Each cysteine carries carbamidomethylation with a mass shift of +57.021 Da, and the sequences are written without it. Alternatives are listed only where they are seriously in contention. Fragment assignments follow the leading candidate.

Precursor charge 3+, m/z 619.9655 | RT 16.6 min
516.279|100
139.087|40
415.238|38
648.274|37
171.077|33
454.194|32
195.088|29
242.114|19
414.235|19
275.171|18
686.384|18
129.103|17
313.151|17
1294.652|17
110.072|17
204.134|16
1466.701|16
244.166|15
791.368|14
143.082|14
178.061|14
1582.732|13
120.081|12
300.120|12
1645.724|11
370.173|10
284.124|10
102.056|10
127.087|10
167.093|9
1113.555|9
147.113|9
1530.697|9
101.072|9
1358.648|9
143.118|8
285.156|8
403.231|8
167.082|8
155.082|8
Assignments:
147.113	y1+
204.134	y2+
275.171	y3+
403.231	y5+
516.279	y6+
686.384	y8+
1113.555	y12+
195.088	b2+
648.274	b7+
129.103	y1-H2O+
167.093	a2+
242.114	int(P(+15.99)GA)
284.124	int(P(+15.99)GP(+15.99))
300.120	int(P(+15.99)GE)
313.151	int(P(+15.99)GAA)
370.173	int(P(+15.99)GAAG)
454.194	int(P(+15.99)GP(+15.99)P(+15.99)G)
101.072	Imm-Q
102.056	Imm-E
110.072	Imm-H
ID: GHP(+15.99)GP(+15.99)P(+15.99)GPP(+15.99)GEQGLP(+15.99)GAAGK (prob. 35%)
Neutral mass: 1856.875 Da

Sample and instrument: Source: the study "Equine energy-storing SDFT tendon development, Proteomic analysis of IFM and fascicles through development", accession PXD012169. In terms of species, the sample is from Equus caballus. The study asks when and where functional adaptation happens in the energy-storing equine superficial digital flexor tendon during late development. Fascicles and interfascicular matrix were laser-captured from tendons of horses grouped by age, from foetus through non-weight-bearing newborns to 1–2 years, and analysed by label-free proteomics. Sample conditions: material: superficial digital flexor tendon fascicles; time: foetus (6-9 months gestation). Digestion was done with trypsin. Tandem mass spectra were obtained on Q Exactive.